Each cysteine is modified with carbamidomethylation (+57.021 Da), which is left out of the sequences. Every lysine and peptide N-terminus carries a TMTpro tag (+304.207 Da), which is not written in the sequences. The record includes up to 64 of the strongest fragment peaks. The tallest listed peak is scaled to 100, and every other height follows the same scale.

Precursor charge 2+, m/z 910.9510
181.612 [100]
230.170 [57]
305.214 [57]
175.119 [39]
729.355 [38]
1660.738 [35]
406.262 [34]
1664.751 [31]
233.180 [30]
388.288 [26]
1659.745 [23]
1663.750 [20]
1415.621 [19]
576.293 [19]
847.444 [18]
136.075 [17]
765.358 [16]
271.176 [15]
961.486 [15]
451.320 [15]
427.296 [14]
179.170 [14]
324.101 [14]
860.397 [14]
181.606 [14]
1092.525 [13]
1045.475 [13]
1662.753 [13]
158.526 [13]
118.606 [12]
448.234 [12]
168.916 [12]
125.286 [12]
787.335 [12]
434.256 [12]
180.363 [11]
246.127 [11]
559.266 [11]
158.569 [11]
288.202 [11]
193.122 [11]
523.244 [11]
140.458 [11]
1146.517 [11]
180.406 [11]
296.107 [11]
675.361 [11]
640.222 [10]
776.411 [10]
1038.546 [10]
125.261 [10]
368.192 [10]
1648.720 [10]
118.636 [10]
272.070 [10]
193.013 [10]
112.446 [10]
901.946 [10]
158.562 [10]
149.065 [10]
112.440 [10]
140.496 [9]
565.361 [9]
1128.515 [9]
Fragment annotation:
175.119 y1+ +R
288.202 y2+ +I
448.234 y3+ +C
576.293 y4+ +Q
675.361 y5+ +V
776.411 y6+ +T
847.444 y7+ +A
961.486 y8+ +N
1092.525 y9+ +M
1415.621 y11+ +CY
406.262 b1+ +T
729.355 b3+ +CY
860.397 b4+ +M
1045.475 b6+ +NA
1146.517 b7+ +T
271.176 y2-NH3+
559.266 y4-NH3+
1128.515 b7-H2O+
901.946 precursor-H2O++
136.075 Imm-Y
305.214 intact tag
Hits: {"TCYMNATVQCIR": 0.90}
Modifications: only the fixed ones
Molecular formula: C69[13C]7H126N20[15N]2O23S3
Bonds covered: 10 of 11
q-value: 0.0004
Species: Homo sapiens
Observed mass: 1819.887 Da

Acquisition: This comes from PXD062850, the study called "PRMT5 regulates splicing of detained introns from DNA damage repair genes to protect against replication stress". The sample analysed here came from Homo sapiens. Experimental condition: material: Merkel cell carcinoma cells. The protein sample was treated with trypsin for digestion. The peptide ions were fragmented by HCD; the mass spectrometer was Orbitrap Eclipse.